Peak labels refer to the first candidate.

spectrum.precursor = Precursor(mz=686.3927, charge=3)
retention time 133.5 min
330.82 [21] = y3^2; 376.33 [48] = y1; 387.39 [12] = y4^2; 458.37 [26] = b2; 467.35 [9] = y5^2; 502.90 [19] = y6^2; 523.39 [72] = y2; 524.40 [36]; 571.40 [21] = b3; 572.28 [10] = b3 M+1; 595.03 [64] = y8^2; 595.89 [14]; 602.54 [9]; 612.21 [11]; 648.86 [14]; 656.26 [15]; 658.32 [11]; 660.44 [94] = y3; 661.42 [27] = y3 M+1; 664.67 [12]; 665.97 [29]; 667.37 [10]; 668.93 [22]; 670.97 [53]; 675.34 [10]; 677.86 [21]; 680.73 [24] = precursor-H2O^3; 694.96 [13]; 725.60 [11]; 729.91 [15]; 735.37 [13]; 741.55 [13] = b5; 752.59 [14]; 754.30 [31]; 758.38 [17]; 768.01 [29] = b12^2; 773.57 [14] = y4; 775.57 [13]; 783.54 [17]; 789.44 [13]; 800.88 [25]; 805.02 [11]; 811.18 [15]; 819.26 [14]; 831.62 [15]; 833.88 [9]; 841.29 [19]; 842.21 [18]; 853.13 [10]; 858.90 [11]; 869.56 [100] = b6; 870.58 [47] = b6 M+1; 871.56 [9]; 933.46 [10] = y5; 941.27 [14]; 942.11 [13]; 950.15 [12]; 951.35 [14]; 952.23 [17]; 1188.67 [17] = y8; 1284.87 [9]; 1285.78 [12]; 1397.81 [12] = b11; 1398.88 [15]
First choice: [TMT6plex]-LDLLGQPSAC[Carbamidomethyl]LHFK[TMT6plex] (confidence 99%)
Elemental formula: C88[13C]8H155N21[15N]2O24S; Monoisotopic mass: 2056.1545 Da; Precursor mass error: +0.9 ppm; Explained intensity: 50%; Bonds covered: 10 of 13; Source protein: VWFA and cache domain-containing protein 1 (CACHD1, Q5VU97); Stretches of unproven order: L1-D2, L4-G5, P7-S8

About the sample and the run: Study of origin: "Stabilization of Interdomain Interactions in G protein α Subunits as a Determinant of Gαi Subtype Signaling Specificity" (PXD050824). The sample derives from Homo sapiens. Proteins were subjected to digestion with trypsin. The instrument was Orbitrap Fusion, and the fragmentation method was CID. Expect fragment mass errors of up to 0.5 m/z.